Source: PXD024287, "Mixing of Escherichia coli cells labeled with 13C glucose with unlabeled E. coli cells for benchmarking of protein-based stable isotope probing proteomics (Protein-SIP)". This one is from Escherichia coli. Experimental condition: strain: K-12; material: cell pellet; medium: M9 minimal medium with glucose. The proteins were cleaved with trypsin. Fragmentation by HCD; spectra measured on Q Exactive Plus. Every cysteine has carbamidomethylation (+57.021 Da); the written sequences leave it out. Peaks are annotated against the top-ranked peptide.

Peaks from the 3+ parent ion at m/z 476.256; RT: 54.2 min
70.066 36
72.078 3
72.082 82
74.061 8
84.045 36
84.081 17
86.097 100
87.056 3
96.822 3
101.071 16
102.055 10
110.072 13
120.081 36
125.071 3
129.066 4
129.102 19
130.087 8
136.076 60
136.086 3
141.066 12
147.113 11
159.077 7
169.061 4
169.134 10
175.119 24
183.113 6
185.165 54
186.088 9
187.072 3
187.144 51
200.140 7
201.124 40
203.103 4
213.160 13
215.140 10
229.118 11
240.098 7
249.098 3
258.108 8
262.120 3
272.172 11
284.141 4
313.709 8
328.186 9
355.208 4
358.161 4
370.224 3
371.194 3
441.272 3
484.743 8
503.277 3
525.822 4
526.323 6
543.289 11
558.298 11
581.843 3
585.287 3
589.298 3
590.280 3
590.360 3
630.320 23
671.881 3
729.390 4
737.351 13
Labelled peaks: {"y1": 147.11, "y1++": 74.06, "y3": 355.21, "y5": 543.29, "y6": 630.32, "y7": 729.39, "b2": 213.16, "b3": 328.19, "b4": 441.27, "y1-H2O": 129.10, "y1-NH3": 130.09, "y2-H2O": 200.14, "y2-NH3": 201.12, "y9-H2O++": 484.74, "a2": 185.17, "internal DI": 229.12, "internal EQ-H2O": 240.10, "internal EQ": 258.11, "internal DIE": 358.16, "internal IEQ": 371.19, "V immonium": 72.08, "E-H2O immonium": 84.05, "K-NH3 immonium": 84.08, "L/I immonium": 86.10, "Q immonium": 101.07, "E immonium": 102.06, "H immonium": 110.07}
ID: LVDIEQVSSTHAK, probability 99%
Molecular formula: C61H103N17O22
Theoretical neutral mass: 1425.7464 Da
Bonds covered: 8 of 12
Order not fixed by the main ion series: L1-V2, E5-Q6, S9-T10, H11-A12